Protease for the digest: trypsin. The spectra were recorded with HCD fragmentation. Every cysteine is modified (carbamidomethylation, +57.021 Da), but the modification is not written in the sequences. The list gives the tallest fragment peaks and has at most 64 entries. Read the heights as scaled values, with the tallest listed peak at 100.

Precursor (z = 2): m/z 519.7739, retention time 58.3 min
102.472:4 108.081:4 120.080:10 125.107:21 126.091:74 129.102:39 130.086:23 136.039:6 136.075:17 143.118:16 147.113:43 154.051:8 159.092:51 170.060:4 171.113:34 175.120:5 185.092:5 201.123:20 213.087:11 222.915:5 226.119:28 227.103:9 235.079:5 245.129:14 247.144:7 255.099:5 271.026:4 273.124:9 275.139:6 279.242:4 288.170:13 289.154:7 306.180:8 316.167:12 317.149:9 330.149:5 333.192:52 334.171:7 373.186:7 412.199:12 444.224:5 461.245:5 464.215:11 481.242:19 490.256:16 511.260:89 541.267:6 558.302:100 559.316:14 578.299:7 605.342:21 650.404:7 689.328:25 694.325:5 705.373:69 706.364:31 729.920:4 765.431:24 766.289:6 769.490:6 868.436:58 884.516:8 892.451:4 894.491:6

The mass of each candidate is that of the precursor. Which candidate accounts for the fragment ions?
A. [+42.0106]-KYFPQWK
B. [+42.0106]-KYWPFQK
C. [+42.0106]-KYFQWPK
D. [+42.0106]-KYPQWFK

A, [+42.0106]-KYFPQWK. Count the b and y ions that match: 12 for A, 6 for B, 8 for C and 7 for D.

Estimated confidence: very high, 99%
Explained peaks: 558.302 is y4 | 511.260 is precursor-NH3^2 | 705.373 is y5 | 868.436 is y6 | 333.192 is y2 | 159.092 is imm. W | 147.113 is y1 | 129.102 is y1-H2O | 171.113 is b1 | 706.364 is b5 | 226.119 is int. PQ | 689.328 is b5-NH3 | 130.086 is y1-NH3 | 481.242 is b3 | 136.075 is imm. Y | 143.118 is a1 | 245.129 is int. FP | 316.167 is b2-H2O | 412.199 is int. PQW | 464.215 is b3-NH3 | 120.080 is imm. F | 317.149 is b2-NH3 | 306.180 is a2 | 578.299 is b4 | 373.186 is int. FPQ | 334.171 is b2 | 541.267 is y4-NH3 | 444.224 is y3-NH3 | 461.245 is y3 | 892.451 is b6